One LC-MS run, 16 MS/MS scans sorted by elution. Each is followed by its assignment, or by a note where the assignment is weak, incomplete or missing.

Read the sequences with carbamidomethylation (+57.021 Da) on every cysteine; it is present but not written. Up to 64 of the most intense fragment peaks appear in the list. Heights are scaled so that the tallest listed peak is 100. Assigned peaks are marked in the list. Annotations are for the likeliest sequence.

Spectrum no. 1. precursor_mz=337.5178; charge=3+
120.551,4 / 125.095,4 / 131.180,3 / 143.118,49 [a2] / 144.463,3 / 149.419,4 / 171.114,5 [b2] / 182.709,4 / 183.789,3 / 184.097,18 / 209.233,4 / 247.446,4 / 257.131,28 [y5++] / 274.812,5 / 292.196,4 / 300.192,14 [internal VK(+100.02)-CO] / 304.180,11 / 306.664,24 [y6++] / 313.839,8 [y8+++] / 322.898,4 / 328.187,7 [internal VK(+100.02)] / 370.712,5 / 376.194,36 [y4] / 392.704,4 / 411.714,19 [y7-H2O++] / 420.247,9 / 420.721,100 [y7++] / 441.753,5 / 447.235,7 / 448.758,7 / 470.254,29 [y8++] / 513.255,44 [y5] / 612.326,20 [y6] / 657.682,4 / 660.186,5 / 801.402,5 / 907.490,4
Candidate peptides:
1) AVK(+100.02)VHGGSR (confidence 0.90)
Elemental formula: C42H71N15O14; Monoisotopic mass: 1009.5305 Da; Matched intensity: 74%; Source protein: Cytochrome b-c1 complex subunit 2, mitochondrial (QCR2, P07257); Protein's organism: Saccharomyces cerevisiae; Precursor neutral mass: 1009.532 Da

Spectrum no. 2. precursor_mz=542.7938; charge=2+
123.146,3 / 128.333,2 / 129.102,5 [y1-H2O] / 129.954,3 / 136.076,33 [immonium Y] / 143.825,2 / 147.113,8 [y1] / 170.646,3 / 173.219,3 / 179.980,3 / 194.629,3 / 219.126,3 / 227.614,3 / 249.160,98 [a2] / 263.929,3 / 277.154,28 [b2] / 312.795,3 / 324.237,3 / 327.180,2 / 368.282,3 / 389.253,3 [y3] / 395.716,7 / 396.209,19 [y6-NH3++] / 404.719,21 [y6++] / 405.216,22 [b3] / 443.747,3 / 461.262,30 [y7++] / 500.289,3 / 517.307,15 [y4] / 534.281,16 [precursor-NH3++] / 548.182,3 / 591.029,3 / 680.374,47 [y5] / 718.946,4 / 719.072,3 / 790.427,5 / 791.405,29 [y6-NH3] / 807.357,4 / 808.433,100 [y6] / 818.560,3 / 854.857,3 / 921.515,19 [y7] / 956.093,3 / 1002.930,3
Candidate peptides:
1) YLQYQNKK (confidence 0.99)
Elemental formula: C50H77N13O14; Monoisotopic mass: 1083.5713 Da; Matched intensity: 85%; Source protein: Superoxide dismutase [Mn], mitochondrial (SOD2, P00447); Protein's organism: Saccharomyces cerevisiae; Precursor neutral mass: 1083.573 Da

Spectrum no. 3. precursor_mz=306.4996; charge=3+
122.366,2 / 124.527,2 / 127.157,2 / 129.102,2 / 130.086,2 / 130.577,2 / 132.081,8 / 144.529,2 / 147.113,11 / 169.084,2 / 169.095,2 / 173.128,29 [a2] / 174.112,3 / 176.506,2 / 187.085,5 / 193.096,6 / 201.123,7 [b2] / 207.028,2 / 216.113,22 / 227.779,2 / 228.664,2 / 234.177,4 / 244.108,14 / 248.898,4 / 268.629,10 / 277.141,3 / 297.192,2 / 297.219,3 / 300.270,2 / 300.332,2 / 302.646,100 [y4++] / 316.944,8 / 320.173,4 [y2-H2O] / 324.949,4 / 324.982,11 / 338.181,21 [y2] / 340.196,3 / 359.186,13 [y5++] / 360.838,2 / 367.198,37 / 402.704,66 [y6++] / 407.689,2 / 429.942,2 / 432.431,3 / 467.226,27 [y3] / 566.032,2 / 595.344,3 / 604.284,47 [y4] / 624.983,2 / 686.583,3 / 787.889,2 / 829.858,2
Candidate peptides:
1) LSIHEYR (confidence 0.99)
Elemental formula: C41H64N12O12; Monoisotopic mass: 916.4767 Da; Matched intensity: 59%; Source protein: Succinate--CoA ligase [ADP-forming] subunit beta, mitochondrial (LSC2, P53312); Protein's organism: Saccharomyces cerevisiae; Precursor neutral mass: 916.477 Da

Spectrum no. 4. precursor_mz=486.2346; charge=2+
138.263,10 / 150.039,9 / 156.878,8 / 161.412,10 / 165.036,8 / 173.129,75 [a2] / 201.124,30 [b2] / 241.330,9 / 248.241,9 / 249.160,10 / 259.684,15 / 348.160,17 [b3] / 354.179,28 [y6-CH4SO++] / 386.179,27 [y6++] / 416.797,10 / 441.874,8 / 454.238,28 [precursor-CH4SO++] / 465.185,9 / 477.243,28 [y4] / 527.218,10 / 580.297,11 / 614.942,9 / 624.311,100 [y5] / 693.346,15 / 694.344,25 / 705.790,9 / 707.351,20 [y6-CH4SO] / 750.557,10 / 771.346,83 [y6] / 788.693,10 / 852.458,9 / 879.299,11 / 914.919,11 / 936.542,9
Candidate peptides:
1) SLM(+15.99)FNTSR (confidence 0.60)
Precursor neutral mass: 970.455 Da

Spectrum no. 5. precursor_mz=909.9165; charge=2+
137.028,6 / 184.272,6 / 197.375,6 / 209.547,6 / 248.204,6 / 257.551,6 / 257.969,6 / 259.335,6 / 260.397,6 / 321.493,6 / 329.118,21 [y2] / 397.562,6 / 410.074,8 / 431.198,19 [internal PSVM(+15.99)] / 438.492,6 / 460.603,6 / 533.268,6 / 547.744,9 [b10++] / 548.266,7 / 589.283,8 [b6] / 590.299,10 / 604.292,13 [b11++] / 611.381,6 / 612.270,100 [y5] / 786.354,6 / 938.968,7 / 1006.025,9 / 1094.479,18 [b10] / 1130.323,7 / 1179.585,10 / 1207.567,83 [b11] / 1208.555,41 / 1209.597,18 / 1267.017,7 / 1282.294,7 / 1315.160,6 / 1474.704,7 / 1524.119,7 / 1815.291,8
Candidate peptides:
1) TGHGHVNYNNIPSVM(+15.99)Y (confidence 0.80)
Precursor neutral mass: 1817.818 Da

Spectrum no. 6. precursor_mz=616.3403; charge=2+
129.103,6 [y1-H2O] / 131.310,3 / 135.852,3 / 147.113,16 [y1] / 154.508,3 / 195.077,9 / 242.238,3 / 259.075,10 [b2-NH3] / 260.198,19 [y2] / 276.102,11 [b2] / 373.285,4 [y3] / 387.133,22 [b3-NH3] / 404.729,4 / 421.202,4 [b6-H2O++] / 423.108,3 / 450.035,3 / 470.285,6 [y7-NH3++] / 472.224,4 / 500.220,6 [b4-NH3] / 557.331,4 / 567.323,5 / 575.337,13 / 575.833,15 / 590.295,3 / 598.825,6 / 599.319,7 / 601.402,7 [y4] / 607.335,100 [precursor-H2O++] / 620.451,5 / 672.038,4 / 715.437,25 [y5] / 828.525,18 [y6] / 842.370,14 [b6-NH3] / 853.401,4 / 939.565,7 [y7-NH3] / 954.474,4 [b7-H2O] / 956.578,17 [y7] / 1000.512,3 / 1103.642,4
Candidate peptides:
1) QM(+15.99)QLNK(+100.02)ILK (confidence 0.90)
Elemental formula: C53H94N14O17S; Monoisotopic mass: 1230.6642 Da; Matched intensity: 73%; Source protein: Potassium-activated aldehyde dehydrogenase, mitochondrial (ALD4, P46367); Protein's organism: Saccharomyces cerevisiae; Precursor neutral mass: 1230.666 Da

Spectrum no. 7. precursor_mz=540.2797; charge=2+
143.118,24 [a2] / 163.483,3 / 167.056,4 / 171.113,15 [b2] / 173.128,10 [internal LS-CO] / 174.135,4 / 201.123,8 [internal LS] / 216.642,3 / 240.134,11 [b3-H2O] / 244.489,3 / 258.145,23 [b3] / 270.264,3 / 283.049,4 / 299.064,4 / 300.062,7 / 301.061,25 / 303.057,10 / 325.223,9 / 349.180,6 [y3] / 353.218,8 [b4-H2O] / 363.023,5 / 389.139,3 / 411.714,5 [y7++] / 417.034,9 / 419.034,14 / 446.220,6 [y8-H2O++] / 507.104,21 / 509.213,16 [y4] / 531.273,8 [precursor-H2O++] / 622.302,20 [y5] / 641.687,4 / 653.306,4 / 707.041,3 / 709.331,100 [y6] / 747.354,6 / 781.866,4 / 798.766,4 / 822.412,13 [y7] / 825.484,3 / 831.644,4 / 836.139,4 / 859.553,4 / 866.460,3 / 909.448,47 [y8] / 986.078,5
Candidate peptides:
1) GLSISLCSSR (confidence 0.99)
Elemental formula: C43H78N14O16S; Monoisotopic mass: 1078.5441 Da; Matched intensity: 64%; Source protein: Alanine--glyoxylate aminotransferase 1 (AGX1, P43567); Protein's organism: Saccharomyces cerevisiae; Precursor neutral mass: 1078.545 Da

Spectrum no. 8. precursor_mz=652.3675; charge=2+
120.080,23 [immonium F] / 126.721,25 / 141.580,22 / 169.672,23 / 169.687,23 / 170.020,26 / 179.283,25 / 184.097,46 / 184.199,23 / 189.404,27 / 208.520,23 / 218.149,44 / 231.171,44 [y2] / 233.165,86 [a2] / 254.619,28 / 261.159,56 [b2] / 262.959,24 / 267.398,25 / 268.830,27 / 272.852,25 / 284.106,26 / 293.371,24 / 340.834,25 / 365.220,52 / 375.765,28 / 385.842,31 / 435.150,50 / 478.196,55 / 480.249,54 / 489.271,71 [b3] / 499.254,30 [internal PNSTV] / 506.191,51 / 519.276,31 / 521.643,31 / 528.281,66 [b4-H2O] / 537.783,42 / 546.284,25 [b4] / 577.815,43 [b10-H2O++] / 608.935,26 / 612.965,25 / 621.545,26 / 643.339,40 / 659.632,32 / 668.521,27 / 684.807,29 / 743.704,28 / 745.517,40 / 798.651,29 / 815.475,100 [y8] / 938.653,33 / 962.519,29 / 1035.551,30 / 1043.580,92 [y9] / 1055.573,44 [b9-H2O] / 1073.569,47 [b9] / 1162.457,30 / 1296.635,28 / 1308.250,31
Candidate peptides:
1) FLK(+100.02)GKPNSTVL (confidence 0.30)
Precursor neutral mass: 1302.720 Da

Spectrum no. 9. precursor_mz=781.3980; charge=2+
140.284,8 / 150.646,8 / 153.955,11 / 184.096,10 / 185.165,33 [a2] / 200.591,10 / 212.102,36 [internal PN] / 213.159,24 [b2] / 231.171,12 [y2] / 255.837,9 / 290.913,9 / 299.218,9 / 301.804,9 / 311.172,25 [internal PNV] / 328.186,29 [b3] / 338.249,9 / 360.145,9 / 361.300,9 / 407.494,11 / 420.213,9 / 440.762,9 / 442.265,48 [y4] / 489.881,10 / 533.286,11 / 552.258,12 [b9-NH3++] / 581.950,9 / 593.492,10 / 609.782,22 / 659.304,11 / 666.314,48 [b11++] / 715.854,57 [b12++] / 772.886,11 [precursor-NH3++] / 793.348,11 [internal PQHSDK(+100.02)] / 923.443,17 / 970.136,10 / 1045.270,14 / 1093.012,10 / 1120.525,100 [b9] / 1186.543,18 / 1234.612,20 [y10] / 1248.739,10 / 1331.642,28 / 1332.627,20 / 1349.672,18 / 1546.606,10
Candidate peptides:
1) VIDPQHSDK(+100.02)PNVL (confidence 0.40)
Precursor neutral mass: 1560.781 Da

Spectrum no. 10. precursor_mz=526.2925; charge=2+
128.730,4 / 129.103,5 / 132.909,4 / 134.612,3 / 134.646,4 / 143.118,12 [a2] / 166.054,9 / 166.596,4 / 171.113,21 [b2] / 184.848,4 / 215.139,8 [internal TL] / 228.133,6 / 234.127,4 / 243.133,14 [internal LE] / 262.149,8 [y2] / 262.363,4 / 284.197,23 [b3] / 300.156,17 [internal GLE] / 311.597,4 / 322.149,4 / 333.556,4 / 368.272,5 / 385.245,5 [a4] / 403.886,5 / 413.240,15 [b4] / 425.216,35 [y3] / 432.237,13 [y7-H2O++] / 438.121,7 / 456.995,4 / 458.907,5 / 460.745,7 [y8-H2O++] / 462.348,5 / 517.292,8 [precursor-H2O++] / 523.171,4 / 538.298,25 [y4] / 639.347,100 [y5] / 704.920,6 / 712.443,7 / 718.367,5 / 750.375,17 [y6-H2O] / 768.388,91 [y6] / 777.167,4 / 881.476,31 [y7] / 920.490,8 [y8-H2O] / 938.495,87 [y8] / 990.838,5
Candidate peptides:
1) LGLETLYSR (confidence 0.99)
Elemental formula: C47H78N12O15; Monoisotopic mass: 1050.5710 Da; Matched intensity: 81%; Source protein: Mitochondrial import receptor subunit TOM40 (TOM40, P23644); Protein's organism: Saccharomyces cerevisiae; Precursor neutral mass: 1050.570 Da

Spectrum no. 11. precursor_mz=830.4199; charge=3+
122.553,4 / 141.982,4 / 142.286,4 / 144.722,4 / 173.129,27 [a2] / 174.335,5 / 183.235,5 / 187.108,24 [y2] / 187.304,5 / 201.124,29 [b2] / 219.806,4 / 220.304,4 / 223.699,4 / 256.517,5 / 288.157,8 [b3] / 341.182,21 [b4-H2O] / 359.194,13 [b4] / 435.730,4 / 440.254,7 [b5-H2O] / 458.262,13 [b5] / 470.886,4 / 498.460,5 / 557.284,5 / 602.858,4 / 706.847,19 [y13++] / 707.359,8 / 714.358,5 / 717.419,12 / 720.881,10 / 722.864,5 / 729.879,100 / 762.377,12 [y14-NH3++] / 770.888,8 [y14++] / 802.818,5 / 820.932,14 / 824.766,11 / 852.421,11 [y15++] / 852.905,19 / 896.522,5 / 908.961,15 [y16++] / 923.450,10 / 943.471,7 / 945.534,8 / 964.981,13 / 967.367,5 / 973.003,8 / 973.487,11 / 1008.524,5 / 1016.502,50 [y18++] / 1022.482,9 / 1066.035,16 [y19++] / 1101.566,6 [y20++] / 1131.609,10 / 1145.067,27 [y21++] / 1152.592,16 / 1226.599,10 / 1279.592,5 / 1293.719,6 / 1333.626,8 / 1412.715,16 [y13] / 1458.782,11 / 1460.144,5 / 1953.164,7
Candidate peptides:
1) SLSAVSQLYQPENHLGLHQAEPA (confidence 0.90)
Elemental formula: C109H169N31O36; Monoisotopic mass: 2488.2347 Da; Matched intensity: 43%; Source protein: Rotenone-insensitive NADH-ubiquinone oxidoreductase, mitochondrial (NDI1, P32340); Protein's organism: Saccharomyces cerevisiae; Precursor neutral mass: 2488.238 Da

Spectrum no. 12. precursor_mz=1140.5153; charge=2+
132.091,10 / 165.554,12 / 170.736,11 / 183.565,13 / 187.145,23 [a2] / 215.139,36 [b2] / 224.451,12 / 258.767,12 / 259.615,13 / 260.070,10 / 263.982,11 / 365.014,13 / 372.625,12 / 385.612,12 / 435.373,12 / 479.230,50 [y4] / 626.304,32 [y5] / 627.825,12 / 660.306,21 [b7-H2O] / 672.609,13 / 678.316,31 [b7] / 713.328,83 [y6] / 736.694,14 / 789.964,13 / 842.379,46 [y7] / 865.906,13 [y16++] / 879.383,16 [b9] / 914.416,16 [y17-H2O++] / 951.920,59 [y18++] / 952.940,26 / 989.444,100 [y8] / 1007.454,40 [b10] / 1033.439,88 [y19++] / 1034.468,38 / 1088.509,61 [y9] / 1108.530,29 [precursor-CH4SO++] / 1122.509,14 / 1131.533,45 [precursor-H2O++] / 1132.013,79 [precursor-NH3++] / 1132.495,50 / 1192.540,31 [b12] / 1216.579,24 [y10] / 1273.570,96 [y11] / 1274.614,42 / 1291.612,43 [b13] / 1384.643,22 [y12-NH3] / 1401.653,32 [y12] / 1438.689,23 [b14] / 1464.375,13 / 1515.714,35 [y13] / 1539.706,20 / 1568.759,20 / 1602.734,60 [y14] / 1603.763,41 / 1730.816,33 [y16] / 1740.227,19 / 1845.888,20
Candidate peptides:
1) TLYGDGASNQGQVFESFNM(+15.99)AK (confidence 0.99)
Elemental formula: C98H146N26O35S; Monoisotopic mass: 2279.0165 Da; Matched intensity: 71%; Source protein: Pyruvate dehydrogenase E1 component subunit alpha, mitochondrial (PDA1, P16387); Protein's organism: Saccharomyces cerevisiae; Precursor neutral mass: 2279.016 Da

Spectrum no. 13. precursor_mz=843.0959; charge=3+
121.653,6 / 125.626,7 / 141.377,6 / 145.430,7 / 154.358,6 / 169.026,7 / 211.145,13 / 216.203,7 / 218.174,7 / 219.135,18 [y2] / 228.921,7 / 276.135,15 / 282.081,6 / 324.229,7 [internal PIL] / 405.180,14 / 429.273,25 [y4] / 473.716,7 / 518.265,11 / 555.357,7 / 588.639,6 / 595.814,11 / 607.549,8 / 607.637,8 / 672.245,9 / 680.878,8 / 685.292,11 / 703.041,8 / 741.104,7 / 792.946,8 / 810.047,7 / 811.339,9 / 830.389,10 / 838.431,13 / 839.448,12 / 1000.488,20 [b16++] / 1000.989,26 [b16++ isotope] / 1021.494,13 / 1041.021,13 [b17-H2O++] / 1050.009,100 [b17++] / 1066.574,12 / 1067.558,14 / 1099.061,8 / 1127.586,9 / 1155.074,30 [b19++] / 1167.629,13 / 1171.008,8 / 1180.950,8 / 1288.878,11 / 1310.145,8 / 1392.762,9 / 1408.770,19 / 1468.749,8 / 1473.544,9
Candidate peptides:
1) YISTVHPEIDHTK(+100.02)NTYVPILS (confidence 0.40)
Precursor neutral mass: 2526.266 Da

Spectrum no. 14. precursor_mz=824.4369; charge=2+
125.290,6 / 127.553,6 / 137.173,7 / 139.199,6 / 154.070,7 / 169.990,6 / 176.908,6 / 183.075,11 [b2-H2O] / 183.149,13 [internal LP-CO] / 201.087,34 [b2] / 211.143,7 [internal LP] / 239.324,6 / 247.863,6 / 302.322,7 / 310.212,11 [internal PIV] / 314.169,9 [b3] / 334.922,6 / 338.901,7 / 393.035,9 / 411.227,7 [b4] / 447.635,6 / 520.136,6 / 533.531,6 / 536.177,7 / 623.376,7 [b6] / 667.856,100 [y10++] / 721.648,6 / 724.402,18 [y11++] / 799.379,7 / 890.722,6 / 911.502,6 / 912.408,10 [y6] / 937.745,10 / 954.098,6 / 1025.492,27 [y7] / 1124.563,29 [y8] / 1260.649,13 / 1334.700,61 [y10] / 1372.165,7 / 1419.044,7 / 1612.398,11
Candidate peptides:
1) EALPIVLNM(+15.99)FEK(+100.02)K (confidence 0.60)
2) EALPIVLNM(+15.99)FEKK(+100.02) (confidence 0.30)
Source protein: Rotenone-insensitive NADH-ubiquinone oxidoreductase, mitochondrial (NDI1, P32340); Protein's organism: Saccharomyces cerevisiae; Precursor neutral mass: 1646.859 Da

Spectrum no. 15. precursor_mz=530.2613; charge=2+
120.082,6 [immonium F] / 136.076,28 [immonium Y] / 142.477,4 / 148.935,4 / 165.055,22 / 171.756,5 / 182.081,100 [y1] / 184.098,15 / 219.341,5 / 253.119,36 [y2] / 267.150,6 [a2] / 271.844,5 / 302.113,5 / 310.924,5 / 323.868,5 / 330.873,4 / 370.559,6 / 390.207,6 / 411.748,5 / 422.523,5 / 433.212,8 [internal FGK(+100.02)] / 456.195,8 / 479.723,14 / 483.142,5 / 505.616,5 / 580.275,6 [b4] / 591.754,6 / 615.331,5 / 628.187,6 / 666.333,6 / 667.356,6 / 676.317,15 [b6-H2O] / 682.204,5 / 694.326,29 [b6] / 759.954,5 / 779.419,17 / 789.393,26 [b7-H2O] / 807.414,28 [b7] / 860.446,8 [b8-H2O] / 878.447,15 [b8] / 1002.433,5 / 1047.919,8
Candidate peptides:
1) FFGK(+100.02)GGLAY (confidence 0.90)
Elemental formula: C52H70N10O14; Monoisotopic mass: 1058.5073 Da; Matched intensity: 61%; Source protein: Sphingolipid long chain base-responsive protein PIL1 (PIL1, P53252); Protein's organism: Saccharomyces cerevisiae; Precursor neutral mass: 1058.508 Da

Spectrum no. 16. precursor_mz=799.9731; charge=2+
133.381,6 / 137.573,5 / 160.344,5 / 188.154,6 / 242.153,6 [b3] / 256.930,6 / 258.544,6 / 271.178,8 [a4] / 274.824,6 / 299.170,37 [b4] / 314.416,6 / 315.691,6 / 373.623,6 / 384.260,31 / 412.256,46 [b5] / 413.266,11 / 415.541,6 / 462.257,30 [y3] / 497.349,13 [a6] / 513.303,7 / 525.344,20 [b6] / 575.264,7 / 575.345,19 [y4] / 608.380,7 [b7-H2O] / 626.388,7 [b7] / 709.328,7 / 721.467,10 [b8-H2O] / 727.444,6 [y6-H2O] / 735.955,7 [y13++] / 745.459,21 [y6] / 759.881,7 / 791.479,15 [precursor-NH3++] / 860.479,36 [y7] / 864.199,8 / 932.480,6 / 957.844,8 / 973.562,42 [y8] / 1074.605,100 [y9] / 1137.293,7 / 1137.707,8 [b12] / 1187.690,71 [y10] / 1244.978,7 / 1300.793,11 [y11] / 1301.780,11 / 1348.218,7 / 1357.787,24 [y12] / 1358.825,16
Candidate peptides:
1) GALGLLTLDGIISK(+100.02)K (confidence 0.85)
Elemental formula: C72H127N17O23; Monoisotopic mass: 1597.9291 Da; Matched intensity: 73%; Source protein: Mitochondrial outer membrane protein OM14 (OM14, P38325); Protein's organism: Saccharomyces cerevisiae; Precursor neutral mass: 1597.932 Da

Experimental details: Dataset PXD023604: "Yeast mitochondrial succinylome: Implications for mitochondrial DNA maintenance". Sample species: Saccharomyces cerevisiae. The study maps lysine succinylation of proteins in purified mitochondria of Saccharomyces cerevisiae. Mitoplasts from wild type and an LSC1 deletion strain (succinyl-CoA ligase subunit) were analysed in biological triplicates, with anti-succinyllysine enrichment and a protein background aliquot. Mitoplast proteins acetone-precipitated, reduced, alkylated, trypsin-digested, oxidised with H2O2, C18 SPE; 5% kept for protein background, 95% enriched with anti-succinyllysine antibody resin; LC-MS/MS on LTQ Orbitrap Elite. Recorded for this sample: material: mitochondria (mitoplasts); genotype: wild type; extract: anti-succinyllysine enrichment. Protease used: trypsin. Tandem mass spectra were obtained on LTQ Orbitrap Elite by means of HCD fragmentation.